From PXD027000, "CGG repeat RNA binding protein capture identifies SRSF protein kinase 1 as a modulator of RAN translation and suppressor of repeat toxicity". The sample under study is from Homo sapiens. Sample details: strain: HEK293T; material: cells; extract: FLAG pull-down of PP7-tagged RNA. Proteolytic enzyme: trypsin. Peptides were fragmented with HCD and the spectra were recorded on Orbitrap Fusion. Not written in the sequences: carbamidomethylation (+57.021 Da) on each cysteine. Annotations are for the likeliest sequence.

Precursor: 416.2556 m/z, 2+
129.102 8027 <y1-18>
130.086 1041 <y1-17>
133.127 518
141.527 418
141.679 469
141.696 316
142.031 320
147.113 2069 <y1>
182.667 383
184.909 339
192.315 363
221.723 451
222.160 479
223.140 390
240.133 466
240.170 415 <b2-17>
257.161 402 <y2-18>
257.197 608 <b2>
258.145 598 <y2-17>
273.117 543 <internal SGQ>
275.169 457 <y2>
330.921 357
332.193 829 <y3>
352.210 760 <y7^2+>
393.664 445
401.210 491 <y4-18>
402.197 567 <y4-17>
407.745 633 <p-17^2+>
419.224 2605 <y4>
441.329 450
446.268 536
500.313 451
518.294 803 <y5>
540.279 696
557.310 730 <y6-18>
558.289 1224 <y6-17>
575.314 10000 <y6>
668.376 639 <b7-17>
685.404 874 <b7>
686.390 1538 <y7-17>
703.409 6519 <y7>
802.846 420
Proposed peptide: KKGVSGQK, probability 99%
Modified residues: none; Formula: C35H66N12O11; Error: -0.9 ppm; Matched intensity: 84%; Cleavages seen: 7 of 7; From protein: Ubiquitin-associated protein 2-like (UBAP2L, Q14157); Species: Homo sapiens; Order not fixed by the main ion series: none